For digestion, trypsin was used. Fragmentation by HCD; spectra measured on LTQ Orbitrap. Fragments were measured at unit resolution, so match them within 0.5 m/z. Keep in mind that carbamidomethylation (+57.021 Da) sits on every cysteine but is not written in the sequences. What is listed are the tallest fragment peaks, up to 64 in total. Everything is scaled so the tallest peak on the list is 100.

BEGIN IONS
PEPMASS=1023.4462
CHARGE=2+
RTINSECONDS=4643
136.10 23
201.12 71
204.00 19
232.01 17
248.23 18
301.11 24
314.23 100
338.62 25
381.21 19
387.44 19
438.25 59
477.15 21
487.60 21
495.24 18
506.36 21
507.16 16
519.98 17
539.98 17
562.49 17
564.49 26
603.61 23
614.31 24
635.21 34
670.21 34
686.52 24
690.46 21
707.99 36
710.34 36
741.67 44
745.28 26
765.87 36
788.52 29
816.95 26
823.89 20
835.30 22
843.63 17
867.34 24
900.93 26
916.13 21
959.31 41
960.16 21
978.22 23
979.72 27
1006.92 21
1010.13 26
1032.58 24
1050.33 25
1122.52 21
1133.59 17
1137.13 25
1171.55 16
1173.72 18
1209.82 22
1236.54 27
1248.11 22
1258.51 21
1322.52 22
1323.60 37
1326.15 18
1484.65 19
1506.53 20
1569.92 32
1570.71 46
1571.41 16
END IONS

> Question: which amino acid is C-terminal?
It is lysine (K).

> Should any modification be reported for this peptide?
Yes, modified as follows: oxidation on M9.

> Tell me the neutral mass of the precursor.
Computed: 2044.878 Da. Method: (m/z − 1.00728) × 2.

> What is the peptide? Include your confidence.
SLLYSCSGM(+15.99)EDTTFGYAK
Confidence: high, 99%

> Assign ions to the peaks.
314.23 b3 | 201.12 b2 | 438.25 y4 | 741.67 y13^2+ | 1569.92 y14 | 564.49 b5 | 686.52 y6 | 136.10 imm. Y | 1322.52 y12 | 477.15 b4 | 381.21 y3

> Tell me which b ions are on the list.
b2, b3, b4 and b5.

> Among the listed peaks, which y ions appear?
y3, y4, y6, y12, y13 and y14.